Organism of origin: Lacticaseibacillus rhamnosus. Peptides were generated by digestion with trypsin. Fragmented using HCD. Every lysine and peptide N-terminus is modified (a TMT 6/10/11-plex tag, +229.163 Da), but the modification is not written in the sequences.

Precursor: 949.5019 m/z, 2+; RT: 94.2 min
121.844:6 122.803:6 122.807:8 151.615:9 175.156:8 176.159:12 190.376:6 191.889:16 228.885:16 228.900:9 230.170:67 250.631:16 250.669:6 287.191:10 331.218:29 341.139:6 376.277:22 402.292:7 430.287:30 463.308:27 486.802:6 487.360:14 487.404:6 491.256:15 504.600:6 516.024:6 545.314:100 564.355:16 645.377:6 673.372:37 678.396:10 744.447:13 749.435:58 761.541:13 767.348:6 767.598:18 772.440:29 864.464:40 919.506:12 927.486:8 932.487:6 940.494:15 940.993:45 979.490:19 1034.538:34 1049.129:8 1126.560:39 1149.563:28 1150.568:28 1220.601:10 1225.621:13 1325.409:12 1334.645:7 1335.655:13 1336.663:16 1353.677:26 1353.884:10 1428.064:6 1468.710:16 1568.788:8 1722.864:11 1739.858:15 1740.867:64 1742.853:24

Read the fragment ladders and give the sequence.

Converting the precursor at m/z 949.5019 (2+) to neutral mass gives 1896.989 Da.

y series from the C-terminal end, starting value H2O + H+ (19.018):
y1 376.277: +357.259 = K(+229.16)
y2 463.308: +87.031 = S
y3 564.355: +101.047 = T
y4 678.396: +114.041 = N
y5 749.435: +71.039 = A
y6 864.464: +115.029 = D
y7 979.490: +115.026 = D
y8 1126.560: +147.070 = F
y9 1225.621: +99.061 = V
y10 1353.677: +128.056 = Q
y11 1468.710: +115.033 = D
Spacing between the final y ion and MH+: 429.29 = possibly L/I + S, or T + V, after taking off the terminal +229.16 (order not shown)

Here is the b series, read from the N-terminus and starting from a proton (1.007):
b1 331.218: +330.211 = T with the terminal +229.16
b2 430.287: +99.069 = V
b3 545.314: +115.027 = D
b4 673.372: +128.058 = Q
b5 772.440: +99.068 = V
b6 919.506: +147.066 = F
b7 1034.538: +115.032 = D
b8 1149.563: +115.025 = D
b9 1220.601: +71.038 = A
b10 1334.645: +114.044 = N
The gap from the last b ion to the whole peptide (MH+, less water) is 545.34, which corresponds to an unread stretch

The matched sequence, TVDQVFDDANTSK, has a theoretical mass of 1896.983 Da.

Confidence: confident
Labelled peaks:
230.170 → tag ion
331.218 → b1
376.277 → y1
402.292 → a2
430.287 → b2
463.308 → y2
545.314 → b3
564.355 → y3
645.377 → a4
673.372 → b4
678.396 → y4
744.447 → a5
749.435 → y5
772.440 → b5
864.464 → y6
919.506 → b6
940.494 → precursor-H2O++
940.993 → precursor-NH3++
979.490 → y7
1034.538 → b7
1126.560 → y8
1149.563 → b8
1150.568 → b8 isotope
1220.601 → b9
1225.621 → y9
1334.645 → b10
1336.663 → y10-NH3
1353.677 → y10
1468.710 → y11